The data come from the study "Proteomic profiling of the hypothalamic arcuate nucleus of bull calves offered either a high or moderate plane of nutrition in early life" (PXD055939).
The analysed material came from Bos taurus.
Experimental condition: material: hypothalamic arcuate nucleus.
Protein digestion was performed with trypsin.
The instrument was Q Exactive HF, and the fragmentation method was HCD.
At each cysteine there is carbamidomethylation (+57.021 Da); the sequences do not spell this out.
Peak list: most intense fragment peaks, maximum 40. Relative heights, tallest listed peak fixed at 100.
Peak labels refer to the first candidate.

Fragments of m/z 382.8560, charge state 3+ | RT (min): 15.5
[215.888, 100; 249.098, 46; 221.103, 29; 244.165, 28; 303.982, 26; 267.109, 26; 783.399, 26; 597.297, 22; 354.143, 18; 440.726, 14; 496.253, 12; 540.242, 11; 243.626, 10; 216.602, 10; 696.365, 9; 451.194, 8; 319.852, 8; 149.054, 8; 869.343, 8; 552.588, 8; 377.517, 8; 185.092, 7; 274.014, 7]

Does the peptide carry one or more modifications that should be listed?
No modification to report.

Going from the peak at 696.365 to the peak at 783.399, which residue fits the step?
It works out to 87.034, which fits serine (S) (residue mass 87.032).

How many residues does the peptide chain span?
Its length is 10 residues.

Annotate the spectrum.
y2+	244.165
y4+	496.253
y5+	597.297
y6+	696.365
y7+	783.399
y8++	440.726
b2+	267.109
b4+	451.194
b2-H2O+	249.098
int. PS	185.092
int. TDH	354.143

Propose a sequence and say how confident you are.
  EHPSVTDHPK - 0.99

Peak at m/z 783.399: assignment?
m/z 783.399 is identified as y7+, representing the last 7 residues (SVTDHPK), charge 1+.